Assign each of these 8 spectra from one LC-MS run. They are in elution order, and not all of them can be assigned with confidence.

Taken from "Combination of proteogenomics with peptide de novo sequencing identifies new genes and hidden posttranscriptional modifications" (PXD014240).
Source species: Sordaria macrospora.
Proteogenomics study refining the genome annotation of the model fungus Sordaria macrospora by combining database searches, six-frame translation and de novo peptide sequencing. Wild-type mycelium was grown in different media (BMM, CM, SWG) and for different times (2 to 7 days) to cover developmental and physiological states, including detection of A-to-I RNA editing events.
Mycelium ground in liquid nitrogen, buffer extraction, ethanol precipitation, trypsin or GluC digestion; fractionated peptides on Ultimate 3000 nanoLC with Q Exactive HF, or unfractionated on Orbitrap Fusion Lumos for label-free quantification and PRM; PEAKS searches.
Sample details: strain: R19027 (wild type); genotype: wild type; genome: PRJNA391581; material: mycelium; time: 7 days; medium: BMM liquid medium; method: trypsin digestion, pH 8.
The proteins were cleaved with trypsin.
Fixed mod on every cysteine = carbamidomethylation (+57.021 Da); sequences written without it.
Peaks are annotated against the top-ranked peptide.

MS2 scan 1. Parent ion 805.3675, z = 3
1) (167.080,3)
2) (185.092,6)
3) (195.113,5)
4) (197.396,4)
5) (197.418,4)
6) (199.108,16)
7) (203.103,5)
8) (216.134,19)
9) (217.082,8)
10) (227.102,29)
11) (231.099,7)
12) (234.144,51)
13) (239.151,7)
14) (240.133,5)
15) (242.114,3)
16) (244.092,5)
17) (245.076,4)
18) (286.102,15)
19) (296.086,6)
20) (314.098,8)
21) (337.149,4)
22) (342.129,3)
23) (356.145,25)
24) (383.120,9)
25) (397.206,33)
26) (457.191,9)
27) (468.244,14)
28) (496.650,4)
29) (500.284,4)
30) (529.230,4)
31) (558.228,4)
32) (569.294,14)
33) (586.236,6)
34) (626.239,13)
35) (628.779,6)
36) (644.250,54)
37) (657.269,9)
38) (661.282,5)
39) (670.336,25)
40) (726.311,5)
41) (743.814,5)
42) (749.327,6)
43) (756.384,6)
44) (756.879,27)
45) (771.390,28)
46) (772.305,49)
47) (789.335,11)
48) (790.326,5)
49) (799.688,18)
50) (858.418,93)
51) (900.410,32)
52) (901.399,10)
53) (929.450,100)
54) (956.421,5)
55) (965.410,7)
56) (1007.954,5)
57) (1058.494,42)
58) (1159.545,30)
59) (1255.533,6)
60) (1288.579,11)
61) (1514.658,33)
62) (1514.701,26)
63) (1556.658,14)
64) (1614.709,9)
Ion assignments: nothing assigned
Proposed peptide: no confident match

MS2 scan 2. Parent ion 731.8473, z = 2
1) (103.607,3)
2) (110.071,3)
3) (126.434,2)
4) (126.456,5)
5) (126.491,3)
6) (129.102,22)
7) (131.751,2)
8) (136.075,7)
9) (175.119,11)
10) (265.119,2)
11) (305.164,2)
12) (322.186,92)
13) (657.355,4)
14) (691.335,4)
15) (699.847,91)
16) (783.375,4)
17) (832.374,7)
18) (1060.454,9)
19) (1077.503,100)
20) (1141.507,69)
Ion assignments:
1077.503: b11-64
322.186: y2
699.847: parent-64^2
1141.507: b11
175.119: y1
1060.454: y9-17
832.374: b8
305.164: y2-17
Proposed peptide: RTGAGNQM[Oxidation]PPDFR
Match confidence: 0.85
Mods: oxidation on M8
Residues the ladder does not order: R1-M8, P9-D11

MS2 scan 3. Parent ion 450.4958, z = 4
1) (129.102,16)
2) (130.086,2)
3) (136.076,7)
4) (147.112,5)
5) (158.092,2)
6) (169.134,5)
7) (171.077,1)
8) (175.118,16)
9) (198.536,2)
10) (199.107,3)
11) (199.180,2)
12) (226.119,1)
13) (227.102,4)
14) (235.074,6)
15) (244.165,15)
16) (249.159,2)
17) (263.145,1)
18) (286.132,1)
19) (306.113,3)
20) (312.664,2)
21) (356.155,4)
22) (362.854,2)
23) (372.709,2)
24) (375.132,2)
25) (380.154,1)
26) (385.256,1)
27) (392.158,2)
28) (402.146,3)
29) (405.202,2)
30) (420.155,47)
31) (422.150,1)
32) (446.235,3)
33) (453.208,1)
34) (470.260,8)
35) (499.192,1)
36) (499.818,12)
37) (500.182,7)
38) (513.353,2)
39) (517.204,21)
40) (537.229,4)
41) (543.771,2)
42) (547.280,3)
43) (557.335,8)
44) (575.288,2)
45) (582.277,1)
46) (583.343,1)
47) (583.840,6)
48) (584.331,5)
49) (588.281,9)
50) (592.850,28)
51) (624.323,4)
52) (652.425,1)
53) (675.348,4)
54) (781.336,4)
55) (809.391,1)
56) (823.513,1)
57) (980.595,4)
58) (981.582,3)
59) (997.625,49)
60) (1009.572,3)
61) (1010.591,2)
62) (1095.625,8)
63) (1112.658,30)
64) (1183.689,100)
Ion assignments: nothing assigned
Proposed peptide: no reliable match

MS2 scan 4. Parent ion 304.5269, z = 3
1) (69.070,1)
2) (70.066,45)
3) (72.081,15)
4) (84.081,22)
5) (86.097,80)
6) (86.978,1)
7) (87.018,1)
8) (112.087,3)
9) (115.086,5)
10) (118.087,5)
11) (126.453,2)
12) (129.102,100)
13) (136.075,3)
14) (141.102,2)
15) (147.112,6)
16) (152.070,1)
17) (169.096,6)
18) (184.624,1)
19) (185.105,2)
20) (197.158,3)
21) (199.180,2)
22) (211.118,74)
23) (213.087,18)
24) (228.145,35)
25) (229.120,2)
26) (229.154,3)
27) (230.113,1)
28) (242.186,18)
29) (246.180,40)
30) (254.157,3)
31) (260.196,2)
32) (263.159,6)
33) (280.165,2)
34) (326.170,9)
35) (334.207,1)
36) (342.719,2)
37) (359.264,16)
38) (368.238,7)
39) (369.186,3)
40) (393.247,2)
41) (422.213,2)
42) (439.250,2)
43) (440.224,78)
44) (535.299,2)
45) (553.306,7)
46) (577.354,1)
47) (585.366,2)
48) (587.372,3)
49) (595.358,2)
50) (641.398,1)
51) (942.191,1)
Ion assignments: nothing assigned
Proposed peptide: unknown

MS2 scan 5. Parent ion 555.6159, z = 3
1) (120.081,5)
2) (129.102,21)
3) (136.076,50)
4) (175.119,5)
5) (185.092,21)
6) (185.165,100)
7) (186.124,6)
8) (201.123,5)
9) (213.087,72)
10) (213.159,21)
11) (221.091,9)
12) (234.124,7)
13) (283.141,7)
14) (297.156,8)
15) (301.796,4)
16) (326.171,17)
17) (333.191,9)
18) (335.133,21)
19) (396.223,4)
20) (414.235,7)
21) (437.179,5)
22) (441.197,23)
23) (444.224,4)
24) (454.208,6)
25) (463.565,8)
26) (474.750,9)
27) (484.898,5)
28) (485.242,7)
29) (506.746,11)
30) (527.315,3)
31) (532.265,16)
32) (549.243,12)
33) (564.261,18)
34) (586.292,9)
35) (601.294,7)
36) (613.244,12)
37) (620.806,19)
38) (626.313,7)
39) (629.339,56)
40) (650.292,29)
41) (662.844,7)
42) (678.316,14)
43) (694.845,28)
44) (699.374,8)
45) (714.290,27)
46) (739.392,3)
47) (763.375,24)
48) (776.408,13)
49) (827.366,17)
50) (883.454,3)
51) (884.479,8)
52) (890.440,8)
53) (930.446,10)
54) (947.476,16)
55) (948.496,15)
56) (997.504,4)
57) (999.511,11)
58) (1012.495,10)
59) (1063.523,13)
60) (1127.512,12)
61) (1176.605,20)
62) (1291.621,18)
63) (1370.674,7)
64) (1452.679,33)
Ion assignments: nothing assigned
Proposed peptide: no reliable match
Several fragments fit a peptide of similar m/z: YGNFPAQWK (2+), giving b2 221.091, y2 333.191, b3 335.133, y5 629.339, b6 650.292, y6 776.408, y8 947.476

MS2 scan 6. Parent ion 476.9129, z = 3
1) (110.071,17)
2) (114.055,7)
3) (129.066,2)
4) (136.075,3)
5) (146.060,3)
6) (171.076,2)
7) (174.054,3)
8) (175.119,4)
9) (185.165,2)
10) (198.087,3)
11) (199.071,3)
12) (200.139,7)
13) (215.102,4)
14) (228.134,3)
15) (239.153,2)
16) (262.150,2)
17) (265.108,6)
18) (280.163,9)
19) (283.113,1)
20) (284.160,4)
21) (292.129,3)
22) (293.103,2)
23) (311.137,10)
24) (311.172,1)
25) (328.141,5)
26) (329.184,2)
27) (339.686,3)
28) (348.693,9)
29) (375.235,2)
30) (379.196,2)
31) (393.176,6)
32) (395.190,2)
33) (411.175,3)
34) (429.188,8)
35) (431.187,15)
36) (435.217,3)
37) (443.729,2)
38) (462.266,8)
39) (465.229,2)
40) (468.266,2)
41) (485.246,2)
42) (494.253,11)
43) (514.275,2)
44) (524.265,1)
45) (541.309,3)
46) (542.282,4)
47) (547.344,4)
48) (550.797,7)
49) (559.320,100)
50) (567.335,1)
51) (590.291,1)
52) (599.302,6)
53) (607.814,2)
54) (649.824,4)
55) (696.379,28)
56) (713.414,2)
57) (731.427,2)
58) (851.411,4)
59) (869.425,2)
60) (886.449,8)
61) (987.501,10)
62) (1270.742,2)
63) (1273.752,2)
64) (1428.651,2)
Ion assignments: nothing assigned
Proposed peptide: not identified

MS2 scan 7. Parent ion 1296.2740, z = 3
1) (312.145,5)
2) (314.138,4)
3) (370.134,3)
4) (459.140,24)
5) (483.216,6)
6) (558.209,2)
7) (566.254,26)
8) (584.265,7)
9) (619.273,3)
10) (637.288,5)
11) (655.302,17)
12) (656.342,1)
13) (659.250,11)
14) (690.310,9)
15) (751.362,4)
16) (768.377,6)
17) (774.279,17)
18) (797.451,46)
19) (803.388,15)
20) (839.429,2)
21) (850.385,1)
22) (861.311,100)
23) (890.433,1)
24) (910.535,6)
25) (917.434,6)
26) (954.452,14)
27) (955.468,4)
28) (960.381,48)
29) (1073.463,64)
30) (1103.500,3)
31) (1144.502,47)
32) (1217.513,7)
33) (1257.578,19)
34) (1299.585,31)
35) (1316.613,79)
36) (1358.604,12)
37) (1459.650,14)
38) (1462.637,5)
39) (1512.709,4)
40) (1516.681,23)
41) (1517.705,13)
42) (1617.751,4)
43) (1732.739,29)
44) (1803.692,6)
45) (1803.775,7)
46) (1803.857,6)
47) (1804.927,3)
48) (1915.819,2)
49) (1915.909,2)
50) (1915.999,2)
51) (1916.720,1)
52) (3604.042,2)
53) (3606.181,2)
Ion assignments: nothing assigned
Proposed peptide: unidentified

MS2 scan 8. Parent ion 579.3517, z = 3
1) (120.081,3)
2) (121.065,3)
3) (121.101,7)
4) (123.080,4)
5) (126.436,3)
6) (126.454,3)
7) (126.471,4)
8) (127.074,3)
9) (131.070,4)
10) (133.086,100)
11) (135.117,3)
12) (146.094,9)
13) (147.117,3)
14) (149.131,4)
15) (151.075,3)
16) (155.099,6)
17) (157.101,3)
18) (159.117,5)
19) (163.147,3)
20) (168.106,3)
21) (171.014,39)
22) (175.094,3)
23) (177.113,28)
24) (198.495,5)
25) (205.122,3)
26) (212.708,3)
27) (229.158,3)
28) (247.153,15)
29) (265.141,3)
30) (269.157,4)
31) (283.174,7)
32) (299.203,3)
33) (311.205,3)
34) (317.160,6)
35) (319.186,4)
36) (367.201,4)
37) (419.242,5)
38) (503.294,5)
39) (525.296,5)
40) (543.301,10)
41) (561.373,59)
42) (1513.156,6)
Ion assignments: nothing assigned
Proposed peptide: unidentified